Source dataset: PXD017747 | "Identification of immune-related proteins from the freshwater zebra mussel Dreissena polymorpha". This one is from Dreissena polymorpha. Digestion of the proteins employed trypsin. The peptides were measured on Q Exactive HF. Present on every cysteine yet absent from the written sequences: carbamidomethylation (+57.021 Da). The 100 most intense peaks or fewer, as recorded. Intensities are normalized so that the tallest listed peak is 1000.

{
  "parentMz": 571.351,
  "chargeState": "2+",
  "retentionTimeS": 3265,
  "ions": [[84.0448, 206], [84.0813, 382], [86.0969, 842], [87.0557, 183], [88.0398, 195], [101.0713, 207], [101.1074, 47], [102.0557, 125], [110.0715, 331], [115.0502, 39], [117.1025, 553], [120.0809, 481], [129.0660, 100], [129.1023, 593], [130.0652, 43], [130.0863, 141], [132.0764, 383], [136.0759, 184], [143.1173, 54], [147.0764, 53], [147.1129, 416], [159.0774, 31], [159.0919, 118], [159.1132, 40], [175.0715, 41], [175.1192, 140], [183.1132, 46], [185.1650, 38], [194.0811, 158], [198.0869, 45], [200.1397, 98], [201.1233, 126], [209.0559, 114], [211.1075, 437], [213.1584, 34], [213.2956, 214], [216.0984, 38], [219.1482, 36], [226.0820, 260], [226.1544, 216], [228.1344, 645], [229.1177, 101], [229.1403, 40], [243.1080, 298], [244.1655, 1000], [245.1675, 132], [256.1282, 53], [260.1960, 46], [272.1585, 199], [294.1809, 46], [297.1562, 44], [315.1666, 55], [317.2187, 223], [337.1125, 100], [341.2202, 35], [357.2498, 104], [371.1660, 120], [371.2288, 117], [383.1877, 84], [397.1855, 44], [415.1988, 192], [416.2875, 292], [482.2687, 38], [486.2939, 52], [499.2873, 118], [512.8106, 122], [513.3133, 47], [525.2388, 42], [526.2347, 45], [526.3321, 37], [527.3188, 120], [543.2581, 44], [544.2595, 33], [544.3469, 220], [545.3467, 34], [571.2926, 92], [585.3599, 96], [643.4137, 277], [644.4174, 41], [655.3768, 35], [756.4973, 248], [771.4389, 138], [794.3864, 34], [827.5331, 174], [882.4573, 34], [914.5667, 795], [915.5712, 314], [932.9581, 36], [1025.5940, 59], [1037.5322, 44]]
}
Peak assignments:
m/z 86.0969: imm L/I
m/z 914.5667: y9
m/z 228.1344: b2
m/z 129.1023: y1-H2O
m/z 211.1075: b2-NH3
m/z 147.1129: y1
m/z 84.0813: imm K-NH3
m/z 915.5712: y9 isotope
m/z 416.2875: y4
m/z 643.4137: y6
m/z 756.4973: y7
m/z 317.2187: y3
m/z 544.3469: y5
m/z 101.0713: imm Q
m/z 84.0448: imm Q-NH3
m/z 272.1585: int(SAL)
m/z 827.5331: y8
m/z 130.0863: y1-NH3
m/z 512.8106: y10-H2O²⁺
m/z 527.3188: y5-NH3
m/z 499.2873: b5
m/z 371.2288: int(SALV)
m/z 200.1397: a2
m/z 1025.5940: y10-NH3
m/z 315.1666: b3
m/z 101.1074: imm K
m/z 513.3133: y10-H2O²⁺ isotope
m/z 260.1960: y2
m/z 297.1562: b3-H2O
m/z 644.4174: y6 isotope
m/z 229.1403: b2 isotope
m/z 341.2202: int(LVQ)
m/z 545.3467: y5 isotope
Suggested sequence: VQSALVQVGLK (secure)
Modified residues: none
Calculated monoisotopic mass: 1140.6867 Da
Share of listed intensity explained: 50%
Taxon: Dreissena polymorpha
Observed mass: 1140.687 Da